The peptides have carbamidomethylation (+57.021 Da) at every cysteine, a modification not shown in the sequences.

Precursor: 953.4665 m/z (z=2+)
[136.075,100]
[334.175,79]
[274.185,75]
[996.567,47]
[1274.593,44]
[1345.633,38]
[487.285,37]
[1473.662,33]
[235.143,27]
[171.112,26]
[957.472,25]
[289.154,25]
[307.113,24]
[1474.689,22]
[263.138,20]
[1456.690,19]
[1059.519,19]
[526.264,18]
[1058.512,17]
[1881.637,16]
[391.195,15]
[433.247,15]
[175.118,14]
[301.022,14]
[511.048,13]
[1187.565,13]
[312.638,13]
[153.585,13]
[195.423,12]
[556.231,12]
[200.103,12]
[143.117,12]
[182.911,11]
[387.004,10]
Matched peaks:
  136.075 Y immonium
  143.117 a2
  171.112 b2
  175.118 y1
  200.103 int QA
  235.143 int VY-28
  263.138 int VY
  274.185 y2
  334.175 b3
  391.195 int YVQ
  433.247 b4
  526.264 y4
  957.472 y9
  1058.512 y10
  1059.519 y10 M+1
  1187.565 y11
  1274.593 y12
  1345.633 y13
First choice: AVYVQASETSTGVSHDVR
Conf.: very strong, 99%
Intensity explained: 64%
Precursor neutral mass: 1904.918 Da
Order not shown by the fragments: A1-V2, S10-S14, H15-D16

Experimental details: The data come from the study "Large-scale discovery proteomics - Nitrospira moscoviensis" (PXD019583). Source species: Nitrospira moscoviensis. Sample details: run type: fraction series; strain: M-1; genome: NZ_CP011801.1; material: cells; medium: NOB mineral salts medium with nitrite; setting: membrane bioreactor, steady state; extract: soluble protein fraction, high pH reversed-phase fractionated; fraction: high pH fraction 3. Proteolytic enzyme: trypsin. Data were collected on Q Exactive.